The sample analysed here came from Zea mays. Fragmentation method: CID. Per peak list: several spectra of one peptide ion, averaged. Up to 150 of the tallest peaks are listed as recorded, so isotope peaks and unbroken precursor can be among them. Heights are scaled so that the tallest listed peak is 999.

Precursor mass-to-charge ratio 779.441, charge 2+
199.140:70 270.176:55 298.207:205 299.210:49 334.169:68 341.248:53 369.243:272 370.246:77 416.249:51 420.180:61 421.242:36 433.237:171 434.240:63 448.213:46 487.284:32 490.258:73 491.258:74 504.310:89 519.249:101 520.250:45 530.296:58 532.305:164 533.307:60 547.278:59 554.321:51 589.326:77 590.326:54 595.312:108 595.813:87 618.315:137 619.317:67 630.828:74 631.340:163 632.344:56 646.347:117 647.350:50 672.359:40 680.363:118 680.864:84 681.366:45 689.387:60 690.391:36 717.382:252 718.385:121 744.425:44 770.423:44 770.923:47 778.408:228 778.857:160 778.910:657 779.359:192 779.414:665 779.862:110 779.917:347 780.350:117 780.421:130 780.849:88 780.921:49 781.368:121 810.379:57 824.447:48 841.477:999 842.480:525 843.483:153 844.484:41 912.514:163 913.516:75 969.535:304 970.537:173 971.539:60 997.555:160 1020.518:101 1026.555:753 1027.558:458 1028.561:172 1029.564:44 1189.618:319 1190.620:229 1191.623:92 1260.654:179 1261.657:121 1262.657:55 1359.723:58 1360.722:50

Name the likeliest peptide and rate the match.
VVVAYGGAPITNQLR
Probability correct: 0.99
Alternatives: -

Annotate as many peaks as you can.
{"530.296": "y4", "631.340": "y5", "744.425": "y6", "841.477": "y7", "421.242": "y7 2+", "912.514": "y8", "969.535": "y9", "1026.555": "y10", "1189.618": "y11", "595.312": "y11 2+", "1260.654": "y12", "630.828": "y12 2+", "1359.723": "y13", "680.363": "y13 2+", "199.140": "b2", "298.207": "b3", "369.243": "b4", "532.305": "b5", "589.326": "b6", "646.347": "b7", "717.382": "b8", "824.447": "y7-NH3", "341.248": "a4", "504.310": "a5", "689.387": "a8", "770.423": "parent-H2O 2+", "770.923": "parent-NH3 2+", "270.176": "int(VVA)", "334.169": "int(VAY)", "433.237": "int(VVAY)", "299.210": "b3 13C", "370.246": "b4 13C", "434.240": "int(VVAY) 13C", "533.307": "b5 13C", "590.326": "b6 13C", "595.813": "y11 2+ 13C", "632.344": "y5 13C", "647.350": "b7 13C", "680.864": "y13 2+ 13C", "681.366": "y13 2+ 13C2", "690.391": "a8 13C", "718.385": "b8 13C", "842.480": "y7 13C", "843.483": "y7 13C2", "844.484": "y7 13C3", "913.516": "y8 13C", "970.537": "y9 13C", "971.539": "y9 13C2", "1027.558": "y10 13C", "1028.561": "y10 13C2", "1029.564": "y10 13C3", "1190.620": "y11 13C", "1191.623": "y11 13C2", "1261.657": "y12 13C", "1262.657": "y12 13C2", "1360.722": "y13 13C"}

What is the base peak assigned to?
Peak m/z 841.477 -> y7: the last 7 residues (PITNQLR), charge 1+.